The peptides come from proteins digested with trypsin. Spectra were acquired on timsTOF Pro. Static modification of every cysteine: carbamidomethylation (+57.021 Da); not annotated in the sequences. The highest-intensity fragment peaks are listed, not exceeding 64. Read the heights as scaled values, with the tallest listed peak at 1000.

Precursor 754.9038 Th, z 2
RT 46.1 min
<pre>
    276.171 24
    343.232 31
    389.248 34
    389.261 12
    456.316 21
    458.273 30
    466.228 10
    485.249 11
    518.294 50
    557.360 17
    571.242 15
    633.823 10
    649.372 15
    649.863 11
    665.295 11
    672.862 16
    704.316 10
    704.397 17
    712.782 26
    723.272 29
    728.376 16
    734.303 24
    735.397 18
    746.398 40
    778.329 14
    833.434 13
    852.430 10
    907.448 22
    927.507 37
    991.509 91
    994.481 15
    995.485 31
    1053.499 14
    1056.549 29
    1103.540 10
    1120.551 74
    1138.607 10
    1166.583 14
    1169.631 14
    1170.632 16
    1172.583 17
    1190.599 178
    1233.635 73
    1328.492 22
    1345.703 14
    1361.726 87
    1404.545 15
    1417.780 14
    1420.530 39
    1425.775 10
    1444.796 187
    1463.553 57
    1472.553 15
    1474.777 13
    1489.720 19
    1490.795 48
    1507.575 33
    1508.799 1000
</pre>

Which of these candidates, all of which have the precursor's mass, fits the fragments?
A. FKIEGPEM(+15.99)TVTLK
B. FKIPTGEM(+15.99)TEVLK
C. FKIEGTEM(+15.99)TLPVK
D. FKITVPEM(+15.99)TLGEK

C fits best. Ion matches (b and y): 7 for A, 5 for B, 14 for C and 5 for D.

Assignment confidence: 99%
Explained peaks:
276.171	b2
343.232	y3
389.261	b3
456.316	y4
518.294	b4
557.360	y5
672.862	y12-17^2
704.397	y6
746.398	parent-17^2
833.434	y7
927.507	y9-64
991.509	y9
1053.499	b9
1056.549	y10-64
1103.540	y10-17
1120.551	y10
1166.583	b10
1169.631	y11-64
1170.632	y11-64+i
1233.635	y11
1361.726	y12
1508.799	parent